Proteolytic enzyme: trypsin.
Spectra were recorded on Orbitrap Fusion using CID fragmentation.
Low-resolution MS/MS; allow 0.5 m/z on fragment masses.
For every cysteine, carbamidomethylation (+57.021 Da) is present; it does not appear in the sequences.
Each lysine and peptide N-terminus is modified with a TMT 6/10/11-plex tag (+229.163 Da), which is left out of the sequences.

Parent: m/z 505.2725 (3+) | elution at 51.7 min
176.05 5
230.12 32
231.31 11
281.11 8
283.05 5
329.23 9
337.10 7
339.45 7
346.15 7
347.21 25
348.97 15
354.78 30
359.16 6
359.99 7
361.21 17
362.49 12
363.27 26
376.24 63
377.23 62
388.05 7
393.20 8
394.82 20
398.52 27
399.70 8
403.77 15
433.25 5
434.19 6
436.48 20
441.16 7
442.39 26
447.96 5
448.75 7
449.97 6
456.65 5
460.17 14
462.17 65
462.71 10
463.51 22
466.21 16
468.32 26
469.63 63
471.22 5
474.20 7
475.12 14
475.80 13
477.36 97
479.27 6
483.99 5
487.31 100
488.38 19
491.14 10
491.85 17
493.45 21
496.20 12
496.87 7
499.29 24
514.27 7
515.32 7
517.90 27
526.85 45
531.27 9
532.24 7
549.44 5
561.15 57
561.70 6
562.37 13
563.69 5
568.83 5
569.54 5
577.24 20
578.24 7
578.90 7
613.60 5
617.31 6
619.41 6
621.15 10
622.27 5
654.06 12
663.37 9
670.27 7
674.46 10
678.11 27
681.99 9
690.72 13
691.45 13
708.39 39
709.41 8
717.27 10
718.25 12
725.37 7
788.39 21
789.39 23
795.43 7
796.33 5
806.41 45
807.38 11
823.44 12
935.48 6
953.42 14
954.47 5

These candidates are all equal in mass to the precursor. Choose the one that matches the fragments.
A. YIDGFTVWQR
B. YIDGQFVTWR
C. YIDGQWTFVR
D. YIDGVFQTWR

Answer: B, YIDGQFVTWR. The number of matched b and y ions is 4 for A, 12 for B, 7 for C and 7 for D.

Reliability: 99%
What each peak is: 361.21 is y2 | 462.17 is y3 | 281.11 is y4(2+) | 708.39 is y5 | 354.78 is y5(2+) | 393.20 is b1 | 621.15 is b3 | 678.11 is b4 | 806.41 is b5 | 403.77 is b5(2+) | 953.42 is b6 | 477.36 is b6(2+) | 526.85 is b7(2+) | 577.24 is b8(2+) | 394.82 is b5-H2O(2+) | 468.32 is b6-H2O(2+) | 517.90 is b7-H2O(2+) | 561.15 is y4 or y9(2+) | 499.29 is precursor-H2O(3+) | 622.27 is b3 isotope | 709.41 is y5 isotope | 807.38 is b5 isotope | 954.47 is b6 isotope